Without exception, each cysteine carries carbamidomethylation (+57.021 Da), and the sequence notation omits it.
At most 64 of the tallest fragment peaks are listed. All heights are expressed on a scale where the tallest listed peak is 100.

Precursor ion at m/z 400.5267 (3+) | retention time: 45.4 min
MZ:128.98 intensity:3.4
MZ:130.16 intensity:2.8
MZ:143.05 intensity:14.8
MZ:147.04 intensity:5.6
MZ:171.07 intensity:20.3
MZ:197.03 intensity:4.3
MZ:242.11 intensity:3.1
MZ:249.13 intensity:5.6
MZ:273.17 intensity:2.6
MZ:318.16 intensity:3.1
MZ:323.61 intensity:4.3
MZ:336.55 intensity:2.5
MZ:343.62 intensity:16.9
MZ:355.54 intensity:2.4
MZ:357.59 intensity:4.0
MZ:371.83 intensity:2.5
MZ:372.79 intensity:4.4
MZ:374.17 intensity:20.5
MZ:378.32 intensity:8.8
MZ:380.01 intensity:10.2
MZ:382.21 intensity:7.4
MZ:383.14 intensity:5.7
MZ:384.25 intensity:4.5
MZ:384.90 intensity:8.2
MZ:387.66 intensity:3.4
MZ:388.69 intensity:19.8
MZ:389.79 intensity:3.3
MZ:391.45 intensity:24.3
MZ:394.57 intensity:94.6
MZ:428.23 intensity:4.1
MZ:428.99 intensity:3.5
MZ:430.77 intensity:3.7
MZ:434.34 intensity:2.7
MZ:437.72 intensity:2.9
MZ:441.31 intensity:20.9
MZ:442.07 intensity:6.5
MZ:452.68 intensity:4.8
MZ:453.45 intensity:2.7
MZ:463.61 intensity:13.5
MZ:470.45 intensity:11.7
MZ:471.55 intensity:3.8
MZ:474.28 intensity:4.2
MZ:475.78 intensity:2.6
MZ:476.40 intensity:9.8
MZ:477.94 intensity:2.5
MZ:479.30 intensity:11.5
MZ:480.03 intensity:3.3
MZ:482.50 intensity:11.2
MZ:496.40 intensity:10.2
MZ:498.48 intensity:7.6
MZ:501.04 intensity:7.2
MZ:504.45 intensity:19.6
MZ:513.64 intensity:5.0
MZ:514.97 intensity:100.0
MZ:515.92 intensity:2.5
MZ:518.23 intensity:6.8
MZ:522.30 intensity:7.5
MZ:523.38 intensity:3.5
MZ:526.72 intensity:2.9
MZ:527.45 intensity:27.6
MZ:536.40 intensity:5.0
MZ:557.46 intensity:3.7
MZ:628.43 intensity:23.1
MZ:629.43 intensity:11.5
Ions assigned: none
Sequence: no peptide assigned

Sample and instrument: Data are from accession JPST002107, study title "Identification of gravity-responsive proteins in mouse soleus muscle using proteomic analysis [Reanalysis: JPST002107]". Sample origin: Mus musculus. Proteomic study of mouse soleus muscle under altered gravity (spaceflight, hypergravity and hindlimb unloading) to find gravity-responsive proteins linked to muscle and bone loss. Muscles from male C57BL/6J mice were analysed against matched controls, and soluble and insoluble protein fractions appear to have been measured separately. Recorded for this sample: strain: C57BL/6J; material: soleus muscle; treatment: hypergravity. Peptides were generated by digestion with trypsin. Spectrometer: LTQ Orbitrap Elite. Fragments were measured at unit resolution, so match them within 0.5 m/z.